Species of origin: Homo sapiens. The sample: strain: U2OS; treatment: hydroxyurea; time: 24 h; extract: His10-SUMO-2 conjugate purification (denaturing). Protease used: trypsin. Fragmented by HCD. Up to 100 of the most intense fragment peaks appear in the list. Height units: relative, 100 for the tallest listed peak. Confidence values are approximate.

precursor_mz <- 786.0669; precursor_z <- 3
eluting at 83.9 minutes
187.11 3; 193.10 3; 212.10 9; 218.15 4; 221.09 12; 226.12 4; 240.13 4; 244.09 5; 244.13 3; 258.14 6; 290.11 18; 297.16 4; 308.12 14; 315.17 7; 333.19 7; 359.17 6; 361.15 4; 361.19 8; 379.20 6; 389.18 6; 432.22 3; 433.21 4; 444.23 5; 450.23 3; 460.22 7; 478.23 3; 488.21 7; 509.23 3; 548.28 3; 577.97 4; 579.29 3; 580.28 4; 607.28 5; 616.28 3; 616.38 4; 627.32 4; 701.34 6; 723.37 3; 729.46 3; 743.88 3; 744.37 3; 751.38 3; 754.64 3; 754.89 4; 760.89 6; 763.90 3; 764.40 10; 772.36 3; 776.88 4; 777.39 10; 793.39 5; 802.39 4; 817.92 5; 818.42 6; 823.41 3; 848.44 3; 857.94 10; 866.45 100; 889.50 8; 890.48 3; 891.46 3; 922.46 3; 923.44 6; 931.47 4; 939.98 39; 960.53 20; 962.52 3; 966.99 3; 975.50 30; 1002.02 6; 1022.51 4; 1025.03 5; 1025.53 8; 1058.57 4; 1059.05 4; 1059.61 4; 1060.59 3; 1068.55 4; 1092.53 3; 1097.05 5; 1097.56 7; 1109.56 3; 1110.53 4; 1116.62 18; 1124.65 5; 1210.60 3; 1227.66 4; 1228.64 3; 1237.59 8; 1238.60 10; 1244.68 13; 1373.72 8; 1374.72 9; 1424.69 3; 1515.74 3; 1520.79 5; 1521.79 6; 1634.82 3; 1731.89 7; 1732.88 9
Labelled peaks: y2 = 218.15; y5 = 616.38; y6 = 729.46; y7 = 889.50; y8 = 960.53; y9 = 1059.61; y10 = 1116.62; y11 = 1244.68; y12 = 1373.72; y13 = 1520.79; y13++ = 760.89; y14 = 1634.82; y14++ = 817.92; y15 = 1731.89; y15++ = 866.45; y16++ = 939.98; y17++ = 975.50; y18++ = 1025.03; y19++ = 1068.55; y20++ = 1097.05; b2 = 221.09; b3 = 308.12; b5 = 478.23; y11-NH3 = 1227.66; y15-NH3++ = 857.94; y16-NH3++ = 931.47; y17-NH3++ = 966.99; b3-H2O = 290.11; b4-H2O = 389.18; b5-H2O = 460.22; b6-H2O = 607.28; a2 = 193.10; a5 = 450.23; internal SV = 187.11; internal PN = 212.10; internal GSV-H2O = 226.12; internal SVA-H2O = 240.13; internal GSV = 244.13; internal SVA = 258.14; internal GSVA = 315.17; internal FPN = 359.17; internal VAC(+57.02)L = 444.23; internal PNFE = 488.21; internal PNFEQ = 616.28; y14++ isotope = 818.42; y18++ isotope = 1025.53; y20++ isotope = 1097.56; y12 isotope = 1374.72; y13 isotope = 1521.79; y15 isotope = 1732.88
Call: YGSVAFPNFEQGVAC(+57.02)LREIAK (confidence 0.99)
Molecular formula: C106H162N28O31S
Theoretical neutral mass: 2355.1682 Da
Error: +4.5 ppm
Intensity explained: 69%
Backbone bonds with an ion: 17 of 20